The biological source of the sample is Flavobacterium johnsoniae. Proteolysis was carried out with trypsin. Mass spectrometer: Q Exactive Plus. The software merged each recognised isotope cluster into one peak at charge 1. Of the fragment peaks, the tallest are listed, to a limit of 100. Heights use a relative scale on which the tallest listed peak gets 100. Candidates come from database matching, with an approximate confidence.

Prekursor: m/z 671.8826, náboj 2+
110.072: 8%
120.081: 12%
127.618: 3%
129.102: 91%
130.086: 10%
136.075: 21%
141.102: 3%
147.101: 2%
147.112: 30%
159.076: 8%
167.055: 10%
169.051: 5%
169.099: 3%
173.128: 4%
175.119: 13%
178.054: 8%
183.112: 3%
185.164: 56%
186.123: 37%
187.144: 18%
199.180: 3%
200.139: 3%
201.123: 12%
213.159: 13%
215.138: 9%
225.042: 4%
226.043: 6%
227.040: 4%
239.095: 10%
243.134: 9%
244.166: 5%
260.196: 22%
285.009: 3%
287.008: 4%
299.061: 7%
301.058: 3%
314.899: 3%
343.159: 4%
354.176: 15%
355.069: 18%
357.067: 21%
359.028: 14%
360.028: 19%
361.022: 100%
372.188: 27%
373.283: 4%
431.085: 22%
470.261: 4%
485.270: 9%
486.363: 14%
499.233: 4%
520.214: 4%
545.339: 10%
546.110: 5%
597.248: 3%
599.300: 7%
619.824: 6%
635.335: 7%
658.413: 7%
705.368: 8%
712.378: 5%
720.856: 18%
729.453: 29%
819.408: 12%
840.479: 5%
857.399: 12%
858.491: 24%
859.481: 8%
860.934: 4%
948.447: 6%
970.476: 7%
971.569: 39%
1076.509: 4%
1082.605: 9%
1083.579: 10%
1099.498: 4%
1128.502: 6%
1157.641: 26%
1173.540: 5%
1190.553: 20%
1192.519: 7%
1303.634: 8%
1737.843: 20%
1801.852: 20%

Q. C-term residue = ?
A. K, lysine.

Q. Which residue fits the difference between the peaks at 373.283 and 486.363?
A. For a gap of 113.080, the match is leucine or isoleucine (L/I), with residue mass 113.084.

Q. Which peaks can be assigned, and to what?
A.
mz,ion
147.112,y(1)
260.196,y(2)
373.283,y(3)
486.363,y(4)
658.413,y(6)
729.453,y(7)
858.491,y(8)
971.569,y(9)
1157.641,y(10)
186.123,b(2)
372.188,b(3)
485.270,b(4)
857.399,b(8)
970.476,b(9)
1083.579,b(10)
129.102,y(1)-H2O
130.086,y(1)-NH3
840.479,y(8)-H2O
169.099,b(2)-NH3
354.176,b(3)-H2O

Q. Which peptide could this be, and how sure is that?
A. GKE(+57.02)LEAGDLILK (high)